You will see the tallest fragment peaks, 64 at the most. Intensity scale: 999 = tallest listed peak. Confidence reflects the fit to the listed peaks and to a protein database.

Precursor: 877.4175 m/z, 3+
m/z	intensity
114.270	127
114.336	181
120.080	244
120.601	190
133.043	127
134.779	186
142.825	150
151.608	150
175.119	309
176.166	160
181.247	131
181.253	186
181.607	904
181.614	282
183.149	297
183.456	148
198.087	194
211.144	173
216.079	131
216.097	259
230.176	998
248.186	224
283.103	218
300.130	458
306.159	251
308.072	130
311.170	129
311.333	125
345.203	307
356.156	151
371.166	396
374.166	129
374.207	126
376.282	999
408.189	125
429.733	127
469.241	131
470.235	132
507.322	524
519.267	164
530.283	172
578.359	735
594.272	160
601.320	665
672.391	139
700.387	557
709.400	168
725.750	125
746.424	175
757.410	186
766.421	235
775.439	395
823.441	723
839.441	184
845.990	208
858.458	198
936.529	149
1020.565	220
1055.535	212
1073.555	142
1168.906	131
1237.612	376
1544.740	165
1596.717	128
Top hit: NGQAVGTNTIGSSEAC(+57.02)M(+15.99)LGGMAMK(+229.16) - 90%
Formula: C102[13C]4H181N30[15N]O38S4
Mass error: +5.1 ppm
Intensity explained: 29%
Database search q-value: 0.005
Measured neutral mass: 2629.231 Da
Residues whose order the peaks leave open: N1-Q3, G6-M17
Peak annotations: C(cam) immonium at 133.043; b3-17 at 283.103; b3 at 300.130; b4 at 371.166; y1 at 376.282; b5 at 470.235; y2 at 507.322; y3 at 578.359; y4 at 709.400; y5 at 766.421; y6 at 823.441; y7 at 936.529

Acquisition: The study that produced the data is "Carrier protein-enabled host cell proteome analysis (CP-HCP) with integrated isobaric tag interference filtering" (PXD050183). The sample was obtained from Escherichia coli. Sample details: strain: DH5-alpha; material: cell lysate digest; medium: LB broth. The digestion used trypsin. The mass spectrometer used was Orbitrap Fusion, with HCD as the fragmentation method.